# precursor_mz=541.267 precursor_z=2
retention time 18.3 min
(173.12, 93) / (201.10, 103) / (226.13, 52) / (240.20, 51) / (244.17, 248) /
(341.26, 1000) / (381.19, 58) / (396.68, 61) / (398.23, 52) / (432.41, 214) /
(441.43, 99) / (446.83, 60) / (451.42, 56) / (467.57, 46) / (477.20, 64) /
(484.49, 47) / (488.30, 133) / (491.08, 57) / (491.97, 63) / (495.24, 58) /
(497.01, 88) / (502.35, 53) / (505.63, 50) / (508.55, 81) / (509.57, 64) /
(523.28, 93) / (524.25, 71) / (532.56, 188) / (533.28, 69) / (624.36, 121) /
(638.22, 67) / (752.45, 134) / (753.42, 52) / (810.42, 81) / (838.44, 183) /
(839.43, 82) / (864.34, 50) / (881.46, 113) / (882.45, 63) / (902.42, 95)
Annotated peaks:
244.17 y2 +PK
381.19 y3 +H
495.24 y4 +N
624.36 y5 +E
752.45 y6 +K
881.46 y7 +E
441.43 y7^2
201.10 b2 +AE
838.44 b7
226.13 y2-H2O
432.41 y7-H2O^2
497.01 y8-H2O^2
173.12 a2
810.42 a7
532.56 precursor-H2O^2
753.42 y6 iso1
839.43 b7 iso1
882.45 y7 iso1
Suggested sequence: AEEKENHPK
ID confidence: 99%
Other contenders: -
Formula: C45H72N14O17; Cleavages seen: 6 of 8; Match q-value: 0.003; Precursor neutral mass: 1080.519 Da; Termini: one end was not made by the enzyme

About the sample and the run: Conditions of this sample: organism: enrichment culture (Acetobacterium wieringae and Comamonas sp.); material: cells; medium: H2/bicarbonate minimal medium; treatment: no isoprene; time: 10 days. Protein cleavage by trypsin. Acquired on Orbitrap Fusion Lumos with HCD. Low-resolution MS/MS; allow 0.5 m/z on fragment masses.